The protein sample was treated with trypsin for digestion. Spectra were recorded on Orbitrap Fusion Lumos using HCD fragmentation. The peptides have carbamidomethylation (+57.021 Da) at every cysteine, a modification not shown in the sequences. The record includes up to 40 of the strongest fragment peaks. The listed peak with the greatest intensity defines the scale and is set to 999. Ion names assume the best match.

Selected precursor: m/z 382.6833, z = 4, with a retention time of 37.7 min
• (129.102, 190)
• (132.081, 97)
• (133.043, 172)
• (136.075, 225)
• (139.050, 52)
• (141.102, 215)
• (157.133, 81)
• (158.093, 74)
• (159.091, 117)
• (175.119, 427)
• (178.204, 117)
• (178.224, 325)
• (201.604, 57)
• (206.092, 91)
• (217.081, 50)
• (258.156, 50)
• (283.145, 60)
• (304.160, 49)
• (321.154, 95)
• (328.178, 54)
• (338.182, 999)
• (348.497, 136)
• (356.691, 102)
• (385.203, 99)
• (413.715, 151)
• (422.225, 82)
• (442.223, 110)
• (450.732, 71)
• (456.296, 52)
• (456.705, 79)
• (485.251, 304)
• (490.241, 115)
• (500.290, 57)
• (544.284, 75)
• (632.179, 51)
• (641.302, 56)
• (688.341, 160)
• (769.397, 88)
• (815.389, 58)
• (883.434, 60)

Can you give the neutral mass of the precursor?
By the relation M = (m/z − 1.00728) × 4, M is 1526.704 Da.

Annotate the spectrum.
175.119 -> y1, 338.182 -> y2, 485.251 -> y3, 500.290 -> b3, 356.691 -> b5²⁺, 769.397 -> b6, 385.203 -> b6²⁺, 883.434 -> b7, 442.223 -> b7²⁺, 348.497 -> b8³⁺, 158.093 -> y1-NH3, 321.154 -> y2-NH3, 258.156 -> TR internal, 133.043 -> Imm-C(cam), 136.075 -> Imm-Y

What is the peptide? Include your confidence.
K(+114.04)TRPDGNCFYR
Posterior probability: 99%
Next best: n/a